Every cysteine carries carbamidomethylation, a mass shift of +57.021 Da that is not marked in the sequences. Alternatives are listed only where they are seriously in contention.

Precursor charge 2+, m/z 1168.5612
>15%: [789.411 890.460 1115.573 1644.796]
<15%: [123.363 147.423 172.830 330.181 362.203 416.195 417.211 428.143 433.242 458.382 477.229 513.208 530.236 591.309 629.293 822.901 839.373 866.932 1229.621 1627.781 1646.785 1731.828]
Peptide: FSLEQSPGFNNPQTPTSAANTK
Confidence: 99%
Lower-ranked matches: none close
Elemental formula: C101H154N28O36; Calculated monoisotopic mass: 2335.1081 Da; Precursor neutral mass: 2335.108 Da; Order taken from the database: F1-E4, P7-N10, P12-Q13, S17-A18, N20-K22
Annotation: b_3-H2O 330.181 | y_3 362.203 | int(PGFN) 416.195 | y_4 433.242 | b_4 477.229 | int(PGFNN) 530.236 | y_6 591.309 | y_8 789.411 | y_16²⁺ 822.901 | y_9 890.460 | y_11 1115.573 | y_12 1229.621 | y_16-NH3 1627.781 | b_15 1644.796 | y_17 1731.828

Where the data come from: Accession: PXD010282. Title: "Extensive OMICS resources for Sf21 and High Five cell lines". The study covers Spodoptera frugiperda and Trichoplusia ni. Sample details: strain: High Five; material: cells; extract: tryptic peptides, high pH reversed-phase prefractionated; method: MaxQuant Andromeda peak list, HCD FTMS. The sample was digested using trypsin. Multiply charged fragments may be listed at their singly charged m/z, since the data were charge-deconvoluted.